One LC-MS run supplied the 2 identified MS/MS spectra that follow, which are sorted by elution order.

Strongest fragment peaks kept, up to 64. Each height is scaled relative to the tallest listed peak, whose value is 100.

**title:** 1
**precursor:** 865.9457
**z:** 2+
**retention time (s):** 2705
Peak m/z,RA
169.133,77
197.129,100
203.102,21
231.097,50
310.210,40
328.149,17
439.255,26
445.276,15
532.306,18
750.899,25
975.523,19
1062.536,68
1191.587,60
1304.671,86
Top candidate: TEPVLESSNELSINAK, probability 0.99
Peaks accounted for:
169.133 → int. PV-CO
197.129 → int. PV
203.102 → a2
231.097 → b2
310.210 → int. PVL
328.149 → b3
439.255 → int. EPVL
445.276 → y4
532.306 → y5
750.899 → y14^2+
975.523 → y9
1062.536 → y10
1191.587 → y11
1304.671 → y12

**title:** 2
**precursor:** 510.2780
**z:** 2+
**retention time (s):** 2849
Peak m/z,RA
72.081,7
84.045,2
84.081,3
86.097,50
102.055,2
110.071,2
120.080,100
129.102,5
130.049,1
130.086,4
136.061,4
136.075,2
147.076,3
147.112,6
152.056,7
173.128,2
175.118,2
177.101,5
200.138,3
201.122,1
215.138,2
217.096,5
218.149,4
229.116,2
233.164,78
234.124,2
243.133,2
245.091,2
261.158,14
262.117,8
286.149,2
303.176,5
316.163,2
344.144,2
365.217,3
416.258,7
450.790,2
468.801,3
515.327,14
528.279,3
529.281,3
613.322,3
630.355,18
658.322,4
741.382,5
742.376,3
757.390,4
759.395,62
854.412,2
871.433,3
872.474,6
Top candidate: FIEDVLRQ, probability 0.99
Peaks accounted for:
72.081 → imm(V)
84.045 → imm(E-H2O)
86.097 → imm(L/I)
102.055 → imm(E)
120.080 → imm(F)
130.049 → y1-NH3
147.076 → y1
215.138 → int. IE-CO
233.164 → a2
243.133 → int. IE
261.158 → b2
286.149 → y2-NH3
303.176 → y2
344.144 → int. EDV
416.258 → y3
515.327 → y4
613.322 → y5-NH3
630.355 → y5
741.382 → y6-H2O
742.376 → y6-NH3
759.395 → y6
872.474 → y7

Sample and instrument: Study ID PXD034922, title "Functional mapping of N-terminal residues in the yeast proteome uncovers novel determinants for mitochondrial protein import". The sample was obtained from Saccharomyces cerevisiae. Recorded for this sample: strain: BY4741; material: cells; genotype: MAK3-protein A tagged; treatment: bait Mak3p (NatC); extract: IgG affinity purification of translating ribosomes (sel-TRAP). enzyme=trypsin. Tandem mass spectra were obtained on Q Exactive by means of HCD fragmentation.